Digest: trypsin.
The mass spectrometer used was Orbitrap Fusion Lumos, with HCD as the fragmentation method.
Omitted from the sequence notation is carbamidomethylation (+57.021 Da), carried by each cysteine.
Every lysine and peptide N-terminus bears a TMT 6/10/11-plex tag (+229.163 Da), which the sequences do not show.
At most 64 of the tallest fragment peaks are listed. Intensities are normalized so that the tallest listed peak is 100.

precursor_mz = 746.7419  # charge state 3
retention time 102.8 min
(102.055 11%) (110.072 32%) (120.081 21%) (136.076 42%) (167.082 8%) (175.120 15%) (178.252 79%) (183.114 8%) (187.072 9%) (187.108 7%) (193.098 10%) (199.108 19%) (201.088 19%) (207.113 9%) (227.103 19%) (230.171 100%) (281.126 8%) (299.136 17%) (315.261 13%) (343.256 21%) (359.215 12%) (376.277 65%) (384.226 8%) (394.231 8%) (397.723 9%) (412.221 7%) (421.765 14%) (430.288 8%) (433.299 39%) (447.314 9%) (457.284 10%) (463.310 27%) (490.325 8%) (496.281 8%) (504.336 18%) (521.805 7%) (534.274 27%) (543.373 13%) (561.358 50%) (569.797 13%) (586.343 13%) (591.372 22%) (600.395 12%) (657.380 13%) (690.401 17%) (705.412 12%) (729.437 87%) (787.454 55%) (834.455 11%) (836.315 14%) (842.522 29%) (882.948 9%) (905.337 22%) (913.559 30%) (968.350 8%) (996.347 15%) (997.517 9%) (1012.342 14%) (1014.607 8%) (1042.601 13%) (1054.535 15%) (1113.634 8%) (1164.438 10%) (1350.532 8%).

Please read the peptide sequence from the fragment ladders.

The 3+ precursor at m/z 746.7419 corresponds to a neutral mass of 2237.204 Da.

y ladder, starting at 19.018 for water plus a proton, read from the C-terminus:
y1 376.277: +357.259 = K(+229.16)
y2 463.310: +87.033 = S
y3 591.372: +128.062 = Q
y4 705.412: +114.040 = N
y5 834.455: +129.043 = E
y6 997.517: +163.062 = Y
y7 1054.535: +57.018 = G
From the final y ion to the full peptide (MH+): 1183.68 = an unresolved gap

b series (read from the N-terminus; start 1.007, a proton):
b1 343.256: +342.249 = L/I with the terminal +229.16
b2 430.288: +87.032 = S
b3 543.373: +113.085 = L/I
b4 600.395: +57.022 = G
b5 729.437: +129.042 = E
b6 842.522: +113.085 = L/I
b7 913.559: +71.037 = A
b8 1042.601: +129.042 = E
b9 1113.634: +71.033 = A

Given the precursor mass, the b ion at 1113.634 and the y ion at 1054.535 break bonds that are 71.05 apart: A

The matched sequence, LSIGEIAEAAGYENQSK, has a theoretical mass of 2237.195 Da. These steps cannot tell L from I.

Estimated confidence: almost certain, 99%
Fragment assignments: immonium E = 102.06, immonium Y = 136.08, cleaved tag = 230.17, a1+ = 315.26, b1+ = 343.26, y1+ = 376.28, b2+ = 430.29, y2+ = 463.31, b3+ = 543.37, y3+ = 591.37, b4+ = 600.40, y4+ = 705.41, b5+ = 729.44, y5+ = 834.46, b6+ = 842.52, b7+ = 913.56, y6+ = 997.52, a8+ = 1014.61, b8+ = 1042.60, y7+ = 1054.54, b9+ = 1113.63